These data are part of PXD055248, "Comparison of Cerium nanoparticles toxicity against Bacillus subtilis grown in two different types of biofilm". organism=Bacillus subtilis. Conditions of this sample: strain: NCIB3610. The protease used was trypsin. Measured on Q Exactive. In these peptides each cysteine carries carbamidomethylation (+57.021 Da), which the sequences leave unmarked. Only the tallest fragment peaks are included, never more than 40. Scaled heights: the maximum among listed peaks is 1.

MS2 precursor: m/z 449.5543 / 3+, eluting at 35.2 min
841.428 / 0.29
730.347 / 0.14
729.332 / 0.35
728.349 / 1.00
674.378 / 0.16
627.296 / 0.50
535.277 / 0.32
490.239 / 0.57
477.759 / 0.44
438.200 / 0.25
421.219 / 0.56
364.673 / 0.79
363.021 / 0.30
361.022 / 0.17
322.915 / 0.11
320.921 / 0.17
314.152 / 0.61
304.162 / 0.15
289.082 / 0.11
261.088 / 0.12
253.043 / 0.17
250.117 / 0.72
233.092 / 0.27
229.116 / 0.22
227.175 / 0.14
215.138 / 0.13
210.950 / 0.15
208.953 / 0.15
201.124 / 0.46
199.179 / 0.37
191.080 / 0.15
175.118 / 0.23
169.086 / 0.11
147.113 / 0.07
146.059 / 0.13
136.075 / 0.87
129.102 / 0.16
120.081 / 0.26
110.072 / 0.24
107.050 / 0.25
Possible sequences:
  NYDLITHWER [99%]
Formula: C61H87N17O18 | Error: -0.3 ppm | Bonds covered: 8 of 9 | From protein: Probable superoxide dismutase [Fe] (sodF, O35023) | Protein positions: 131-140 | Precursor neutral mass: 1345.641 Da
Ion assignments: immonium H 110.072, immonium Y 136.075, y1 175.118, internal LI-CO 199.179, internal DL-CO 201.124, internal IT 215.138, internal LI 227.175, internal DL 229.116, a2 250.117, b2-NH3 261.088, y2 304.162, y4^2+ 314.152, y5^2+ 364.673, y6^2+ 421.219, y7^2+ 477.759, y3 490.239, y8^2+ 535.277, y4 627.296, y5 728.349, y6 841.428